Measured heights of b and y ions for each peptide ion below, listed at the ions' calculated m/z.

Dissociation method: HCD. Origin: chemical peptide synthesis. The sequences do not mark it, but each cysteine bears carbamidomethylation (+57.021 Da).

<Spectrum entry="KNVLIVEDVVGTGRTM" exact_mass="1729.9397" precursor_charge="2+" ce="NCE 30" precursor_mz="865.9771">
<mz>1163.573 1276.657 1064.504 568.382 622.298 455.298 820.435 342.214 935.461 1389.741 721.366 243.145 667.450 1488.809 464.229 911.520 565.276 796.493 1010.588 740.928 1109.656 407.207</mz>
<I>100.0 58.3 52.9 39.8 38.6 37.2 33.3 29.8 28.6 26.8 25.7 18.6 16.0 10.6 10.5 7.8 6.3 6.2 6.0 4.2 4.0 2.4</I>
<assignment>"y11" "y12" "y10" "b5" "y6" "b4" "y8" "b3" "y9" "y13" "y7" "b2" "b6" "y14" "y4" "b8" "y5" "b7" "b9" "b14 2+" "b10" "y3"</assignment>
</Spectrum>

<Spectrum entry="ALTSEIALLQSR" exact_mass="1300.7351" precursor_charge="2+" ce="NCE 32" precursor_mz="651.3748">
<mz>687.415 800.499 616.378 1016.573 503.294 1117.621 185.128 929.541 390.210 286.176 262.151 502.251 615.335 175.119 686.372 799.456 912.540</mz>
<I>100.0 66.4 44.9 44.3 39.2 37.8 36.7 29.4 26.3 14.8 13.2 13.0 6.5 6.4 5.1 1.9 1.5</I>
<assignment>"y6" "y7" "y5" "y9" "y4" "y10" "b2" "y8" "y3" "b3" "y2" "b5" "b6" "y1" "b7" "b8" "b9"</assignment>
</Spectrum>

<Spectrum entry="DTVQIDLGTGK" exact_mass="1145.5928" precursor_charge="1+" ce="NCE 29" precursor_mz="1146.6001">
<mz>590.314 475.287 362.203 444.209 703.398 672.320 831.457 557.293 1031.573 785.404 842.425 316.150 930.525 943.473 305.182 217.082 204.134</mz>
<I>100.0 96.8 74.2 62.0 58.2 51.6 41.0 37.1 28.6 26.3 22.7 17.7 16.7 16.5 13.4 8.7 6.9</I>
<assignment>"y6" "y5" "y4" "b4" "y7" "b6" "y8" "b5" "y10" "b7" "b8" "b3" "y9" "b9" "y3" "b2" "y2"</assignment>
</Spectrum>

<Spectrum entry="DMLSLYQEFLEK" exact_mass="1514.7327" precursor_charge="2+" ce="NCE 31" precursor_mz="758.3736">
<mz>247.075 1156.589 956.472 1069.556 147.113 793.409 360.159 665.350 1269.672 447.191 536.308 389.239 276.155</mz>
<I>100.0 83.1 80.3 37.0 36.9 25.2 23.2 20.9 19.3 15.5 13.6 12.0 10.4</I>
<assignment>"b2" "y9" "y7" "y8" "y1" "y6" "b3" "y5" "y10" "b4" "y4" "y3" "y2"</assignment>
</Spectrum>